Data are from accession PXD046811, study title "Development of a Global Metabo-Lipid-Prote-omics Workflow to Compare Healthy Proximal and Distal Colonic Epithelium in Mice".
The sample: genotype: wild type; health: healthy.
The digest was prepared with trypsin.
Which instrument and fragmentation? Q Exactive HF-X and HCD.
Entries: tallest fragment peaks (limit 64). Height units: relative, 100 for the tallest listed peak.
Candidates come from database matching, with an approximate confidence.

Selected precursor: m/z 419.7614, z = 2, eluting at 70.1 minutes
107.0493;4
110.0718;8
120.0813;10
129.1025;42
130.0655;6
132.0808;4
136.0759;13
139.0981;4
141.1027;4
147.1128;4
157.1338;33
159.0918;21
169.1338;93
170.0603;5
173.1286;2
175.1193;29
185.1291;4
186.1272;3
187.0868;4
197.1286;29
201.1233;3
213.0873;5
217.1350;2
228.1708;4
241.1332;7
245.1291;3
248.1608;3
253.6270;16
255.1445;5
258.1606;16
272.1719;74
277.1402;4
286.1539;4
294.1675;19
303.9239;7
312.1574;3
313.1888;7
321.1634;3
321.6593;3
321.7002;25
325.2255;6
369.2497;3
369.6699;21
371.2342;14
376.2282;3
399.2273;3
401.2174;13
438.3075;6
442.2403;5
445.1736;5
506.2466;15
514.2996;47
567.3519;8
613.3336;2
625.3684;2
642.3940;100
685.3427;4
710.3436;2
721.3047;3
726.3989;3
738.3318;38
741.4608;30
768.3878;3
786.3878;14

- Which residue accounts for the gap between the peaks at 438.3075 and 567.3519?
  The spacing comes out at 129.0444. That corresponds to glutamate (E), residue mass 129.0426.

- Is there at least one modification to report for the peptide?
  No modification to report.

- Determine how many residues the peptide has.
  It has 7 residues.

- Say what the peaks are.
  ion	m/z
y1+	175.1193
y2+	272.1719
y3+	401.2174
y4+	514.2996
y5+	642.3940
y5++	321.7002
y6+	741.4608
y6++	371.2342
b2+	197.1286
b3+	325.2255
b4+	438.3075
b5+	567.3519
y2-NH3+	255.1445
y5-NH3+	625.3684
y5-NH3++	313.1888
a2+	169.1338
int VK	228.1708

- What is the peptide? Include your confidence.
  PVKLEPR - firm, 99%

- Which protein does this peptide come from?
  Basement membrane-specific heparan sulfate proteoglycan core protein (Hspg2, Q05793), residues 2474 to 2480.

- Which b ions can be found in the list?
  b2, b3, b4 and b5.

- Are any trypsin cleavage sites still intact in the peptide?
  Cleavage did not occur after K3; the total is 1.

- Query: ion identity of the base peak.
  The ion y5+ gives the peak at m/z 642.3940; it corresponds to the last 5 residues (KLEPR), charge 1+.